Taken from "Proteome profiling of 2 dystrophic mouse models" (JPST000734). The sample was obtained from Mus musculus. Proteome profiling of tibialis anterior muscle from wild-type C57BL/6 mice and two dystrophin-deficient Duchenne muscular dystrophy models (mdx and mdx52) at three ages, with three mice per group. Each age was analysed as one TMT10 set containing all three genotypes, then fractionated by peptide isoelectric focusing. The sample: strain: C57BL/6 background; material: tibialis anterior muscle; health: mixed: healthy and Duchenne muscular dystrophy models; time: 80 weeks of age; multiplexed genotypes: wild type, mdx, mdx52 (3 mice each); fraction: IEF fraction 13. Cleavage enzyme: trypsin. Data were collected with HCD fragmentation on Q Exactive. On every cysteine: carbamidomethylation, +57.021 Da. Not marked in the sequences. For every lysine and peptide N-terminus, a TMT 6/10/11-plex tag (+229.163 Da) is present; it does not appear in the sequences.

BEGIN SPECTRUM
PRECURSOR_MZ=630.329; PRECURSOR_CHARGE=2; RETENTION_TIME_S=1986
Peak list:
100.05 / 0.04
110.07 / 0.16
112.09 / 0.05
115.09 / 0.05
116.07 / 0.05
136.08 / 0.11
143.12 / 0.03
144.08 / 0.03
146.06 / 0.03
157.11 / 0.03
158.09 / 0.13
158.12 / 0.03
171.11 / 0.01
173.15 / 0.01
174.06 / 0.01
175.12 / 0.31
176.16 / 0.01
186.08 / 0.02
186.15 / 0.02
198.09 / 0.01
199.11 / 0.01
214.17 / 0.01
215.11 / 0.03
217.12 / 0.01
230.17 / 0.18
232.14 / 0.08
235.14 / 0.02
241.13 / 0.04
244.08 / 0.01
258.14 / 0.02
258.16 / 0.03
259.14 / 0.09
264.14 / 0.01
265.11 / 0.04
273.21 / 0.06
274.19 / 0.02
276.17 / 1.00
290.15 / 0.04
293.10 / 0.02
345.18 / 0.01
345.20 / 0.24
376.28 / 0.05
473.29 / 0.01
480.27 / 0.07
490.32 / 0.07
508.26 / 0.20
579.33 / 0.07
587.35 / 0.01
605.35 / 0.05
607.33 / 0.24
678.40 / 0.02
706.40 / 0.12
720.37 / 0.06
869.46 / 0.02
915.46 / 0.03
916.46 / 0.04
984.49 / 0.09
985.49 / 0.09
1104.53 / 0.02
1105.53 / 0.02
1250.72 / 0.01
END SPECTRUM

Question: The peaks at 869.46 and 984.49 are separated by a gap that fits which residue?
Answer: Gap: 115.03 | Match: aspartate (D) | Residue mass: 115.03

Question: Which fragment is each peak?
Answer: {"276.17": "y2", "175.12": "y1", "345.20": "b1", "607.33": "b3", "508.26": "b2", "230.17": "whole tag", "158.09": "y1-NH3", "706.40": "b4", "136.08": "immonium Y", "259.14": "y2-NH3", "985.49": "b6 13C", "984.49": "b6", "480.27": "a2", "579.33": "a3", "112.09": "immonium R-NH3", "916.46": "y7 13C", "157.11": "y1-H2O", "915.46": "y7", "258.16": "y2-H2O", "869.46": "b5", "678.40": "a4"}

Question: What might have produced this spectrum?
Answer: DYVVYDTR (99%)

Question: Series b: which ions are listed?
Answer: b1, b2, b3, b4, b5 and b6.

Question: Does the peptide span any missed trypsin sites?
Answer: Zero missed sites.

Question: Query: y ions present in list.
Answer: y1, y2 and y7.